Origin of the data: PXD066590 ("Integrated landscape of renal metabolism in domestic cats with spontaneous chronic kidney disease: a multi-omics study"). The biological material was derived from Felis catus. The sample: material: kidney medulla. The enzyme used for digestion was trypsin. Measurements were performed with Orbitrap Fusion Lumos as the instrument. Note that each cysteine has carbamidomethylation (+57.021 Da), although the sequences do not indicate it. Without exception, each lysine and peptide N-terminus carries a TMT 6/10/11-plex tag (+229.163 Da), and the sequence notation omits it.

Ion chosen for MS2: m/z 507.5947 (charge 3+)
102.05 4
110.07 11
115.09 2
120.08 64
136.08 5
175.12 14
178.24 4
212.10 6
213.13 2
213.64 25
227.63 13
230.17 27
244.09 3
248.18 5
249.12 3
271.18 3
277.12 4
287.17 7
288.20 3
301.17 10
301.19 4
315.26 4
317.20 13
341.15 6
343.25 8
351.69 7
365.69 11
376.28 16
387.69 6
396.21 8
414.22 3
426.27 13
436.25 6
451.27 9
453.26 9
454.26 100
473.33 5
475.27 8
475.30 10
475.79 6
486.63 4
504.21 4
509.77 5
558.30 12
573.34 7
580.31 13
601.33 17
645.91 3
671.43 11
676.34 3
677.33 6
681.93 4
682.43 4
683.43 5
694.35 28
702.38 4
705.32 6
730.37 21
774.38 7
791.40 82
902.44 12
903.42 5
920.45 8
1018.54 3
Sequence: SHFEPNEYIR, 99%
Theoretical neutral mass: 1519.7622 Da
Backbone bonds with an ion: 9 of 9
Protein: Aconitate hydratase, mitochondrial (ACO2, A0ABI8ADN6)
Organism: Felis catus
Precursor neutral mass: 1519.762 Da
Interpreted peaks: 102.05 E immonium | 110.07 H immonium | 120.08 F immonium | 136.08 Y immonium | 175.12 y1 | 212.10 int. PN | 227.63 b2++ | 230.17 cleaved tag | 244.09 int. NE | 249.12 int. FE-CO | 271.18 y2-NH3 | 277.12 int. FE | 288.20 y2 | 301.17 b3++ | 317.20 b1 | 341.15 int. EPN | 365.69 b4++ | 387.69 y6-NH3++ | 396.21 y6++ | 414.22 b5++ | 426.27 a2 | 436.25 b2-H2O | 451.27 y3 | 454.26 b2 | 504.21 int. PNEY | 573.34 a3 | 580.31 y4 | 601.33 b3 | 676.34 y5-H2O | 677.33 y5-NH3 | 694.35 y5 | 702.38 a4 | 730.37 b4 | 774.38 y6-NH3 | 791.40 y6 | 902.44 y7-H2O | 903.42 y7-NH3 | 920.45 y7